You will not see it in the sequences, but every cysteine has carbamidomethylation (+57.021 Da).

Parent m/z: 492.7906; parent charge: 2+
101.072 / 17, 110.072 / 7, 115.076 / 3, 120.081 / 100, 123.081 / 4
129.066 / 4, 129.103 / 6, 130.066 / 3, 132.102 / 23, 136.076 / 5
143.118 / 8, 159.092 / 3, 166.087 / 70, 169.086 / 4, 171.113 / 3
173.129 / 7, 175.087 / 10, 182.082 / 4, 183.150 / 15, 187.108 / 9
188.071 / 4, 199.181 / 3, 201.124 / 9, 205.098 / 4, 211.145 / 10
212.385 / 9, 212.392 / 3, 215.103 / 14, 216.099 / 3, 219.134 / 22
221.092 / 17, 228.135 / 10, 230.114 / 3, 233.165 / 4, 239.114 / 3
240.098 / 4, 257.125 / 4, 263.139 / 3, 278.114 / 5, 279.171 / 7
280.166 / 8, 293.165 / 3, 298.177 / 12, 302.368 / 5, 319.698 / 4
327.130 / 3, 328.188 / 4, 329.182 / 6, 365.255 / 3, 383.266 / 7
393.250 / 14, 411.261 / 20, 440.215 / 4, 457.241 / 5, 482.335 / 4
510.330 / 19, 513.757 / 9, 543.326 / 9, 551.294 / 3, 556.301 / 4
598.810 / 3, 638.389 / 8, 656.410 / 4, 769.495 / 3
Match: PLSIVQQSL
Probability: 99%
PTMs: none | Explained intensity: 32% | Cleavages seen: 7 of 8 | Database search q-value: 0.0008 | Protein's organism: Legionella pneumophila | Precursor neutral mass: 983.567 Da | Order not shown by the fragments: P1-L2
Fragment ions:
101.072 / 17 = imm(Q), 110.072 / 7 = ?, 115.076 / 3 = ?, 120.081 / 100 = ?, 123.081 / 4 = ?
129.066 / 4 = ?, 129.103 / 6 = ?, 130.066 / 3 = ?, 132.102 / 23 = y1, 136.076 / 5 = ?
143.118 / 8 = ?, 159.092 / 3 = ?, 166.087 / 70 = ?, 169.086 / 4 = ?, 171.113 / 3 = ?
173.129 / 7 = ?, 175.087 / 10 = ?, 182.082 / 4 = ?, 183.150 / 15 = a2, 187.108 / 9 = ?
188.071 / 4 = ?, 199.181 / 3 = ?, 201.124 / 9 = y2-H2O, 205.098 / 4 = ?, 211.145 / 10 = b2
212.385 / 9 = ?, 212.392 / 3 = ?, 215.103 / 14 = ?, 216.099 / 3 = ?, 219.134 / 22 = y2
221.092 / 17 = ?, 228.135 / 10 = ?, 230.114 / 3 = ?, 233.165 / 4 = ?, 239.114 / 3 = ?
240.098 / 4 = ?, 257.125 / 4 = ?, 263.139 / 3 = ?, 278.114 / 5 = ?, 279.171 / 7 = ?
280.166 / 8 = b3-H2O, 293.165 / 3 = ?, 298.177 / 12 = b3, 302.368 / 5 = ?, 319.698 / 4 = ?
327.130 / 3 = ?, 328.188 / 4 = ?, 329.182 / 6 = y3-H2O, 365.255 / 3 = ?, 383.266 / 7 = a4
393.250 / 14 = b4-H2O, 411.261 / 20 = b4, 440.215 / 4 = ?, 457.241 / 5 = y4-H2O, 482.335 / 4 = a5
510.330 / 19 = b5, 513.757 / 9 = ?, 543.326 / 9 = ?, 551.294 / 3 = ?, 556.301 / 4 = ?
598.810 / 3 = ?, 638.389 / 8 = b6, 656.410 / 4 = ?, 769.495 / 3 = ?

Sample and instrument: The specimen is from Legionella pneumophila. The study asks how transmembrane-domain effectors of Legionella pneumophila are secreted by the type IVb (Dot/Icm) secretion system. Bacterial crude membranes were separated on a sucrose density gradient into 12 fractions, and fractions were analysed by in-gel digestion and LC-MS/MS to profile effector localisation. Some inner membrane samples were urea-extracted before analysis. Digestion was done with trypsin. The peptide ions were fragmented by HCD; the mass spectrometer was Q Exactive.